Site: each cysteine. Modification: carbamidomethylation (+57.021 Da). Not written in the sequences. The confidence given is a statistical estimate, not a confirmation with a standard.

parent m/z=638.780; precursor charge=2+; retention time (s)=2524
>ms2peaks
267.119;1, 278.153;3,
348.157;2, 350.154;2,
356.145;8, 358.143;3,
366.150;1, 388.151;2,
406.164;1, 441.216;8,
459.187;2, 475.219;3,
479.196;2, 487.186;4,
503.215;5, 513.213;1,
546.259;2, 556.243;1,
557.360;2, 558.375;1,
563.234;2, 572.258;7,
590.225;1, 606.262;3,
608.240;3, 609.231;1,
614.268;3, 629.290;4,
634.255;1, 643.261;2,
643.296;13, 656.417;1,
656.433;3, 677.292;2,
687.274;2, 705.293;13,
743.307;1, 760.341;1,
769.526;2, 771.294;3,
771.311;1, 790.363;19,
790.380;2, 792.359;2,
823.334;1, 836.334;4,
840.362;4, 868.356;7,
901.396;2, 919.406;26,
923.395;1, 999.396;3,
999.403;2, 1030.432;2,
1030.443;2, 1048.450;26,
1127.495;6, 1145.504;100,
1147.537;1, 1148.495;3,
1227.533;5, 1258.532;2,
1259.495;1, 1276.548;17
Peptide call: MPEEFAMYMK (confident, 99%)
Modified residues: none | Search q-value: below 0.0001 | Order not shown by the fragments: M9-K10
Matched peaks: [(1145.504, "y9"), (1048.450, "y8"), (919.406, "y7"), (790.363, "y6"), (1276.548, "precursor"), (705.293, "b6"), (643.296, "y5"), (441.216, "y3"), (356.145, "int. PEE"), (572.258, "y4"), (1127.495, "y9-H2O"), (503.215, "int. PEEF"), (836.334, "b7"), (487.186, "b4"), (278.153, "y2"), (999.396, "b8"), (358.143, "b3"), (606.262, "a5"), (479.196, "int. EFAM"), (1030.432, "y8-H2O"), (348.157, "int. EFA"), (388.151, "int. EEF-H2O"), (901.396, "y7-H2O"), (350.154, "int. FAM"), (406.164, "int. EEF"), (634.255, "b5"), (366.150, "int. AMY")]

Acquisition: The sample originates from Chryseobacterium nematophagum. Recorded for this sample: material: culture supernatant (secreted proteins); time: overnight culture; extract: TCA precipitation. enzyme=trypsin. Spectra from timsTOF HT.